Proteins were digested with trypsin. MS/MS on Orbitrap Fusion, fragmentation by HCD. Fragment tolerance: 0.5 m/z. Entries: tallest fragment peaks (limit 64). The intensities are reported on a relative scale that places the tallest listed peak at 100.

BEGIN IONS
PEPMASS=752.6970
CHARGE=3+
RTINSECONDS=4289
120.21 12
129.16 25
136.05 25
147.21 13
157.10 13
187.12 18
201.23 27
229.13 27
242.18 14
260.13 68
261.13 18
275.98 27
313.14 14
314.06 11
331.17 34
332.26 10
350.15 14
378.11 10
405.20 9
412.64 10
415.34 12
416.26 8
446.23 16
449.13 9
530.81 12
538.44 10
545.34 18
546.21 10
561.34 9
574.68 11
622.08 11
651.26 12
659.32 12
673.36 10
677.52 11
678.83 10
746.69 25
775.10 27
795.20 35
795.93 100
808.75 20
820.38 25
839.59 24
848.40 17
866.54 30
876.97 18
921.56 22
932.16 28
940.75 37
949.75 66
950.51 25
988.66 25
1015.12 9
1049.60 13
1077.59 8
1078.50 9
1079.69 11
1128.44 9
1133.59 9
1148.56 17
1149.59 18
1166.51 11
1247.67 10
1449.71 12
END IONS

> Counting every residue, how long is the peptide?
Peptide length = 21 residues.

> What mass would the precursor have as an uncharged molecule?
Result 2255.069 Da; calc: (m/z − 1.00728) × 3.

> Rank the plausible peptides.
SGDVGYEVSDVAEKFQVDVGR 99%

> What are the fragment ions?
260.13: b3
949.75: y17++
331.17: y3
775.10: y14++
136.05: imm. Y
820.38: y7
746.69: prec-H2O+++
839.59: y15++
545.34: y5
1148.56: y10
446.23: y4
313.14: y3-H2O
157.10: y1-H2O
120.21: imm. F
1449.71: y13
574.68: y10++
673.36: y6
1247.67: y11
1077.59: y9

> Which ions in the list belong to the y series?
y3, y4, y5, y6, y7, y9, y10, y11, y13, y14, y15 and y17.

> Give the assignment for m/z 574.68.
m/z 574.68 is identified as y10++, representing the last 10 residues (AEKFQVDVGR), charge 2+.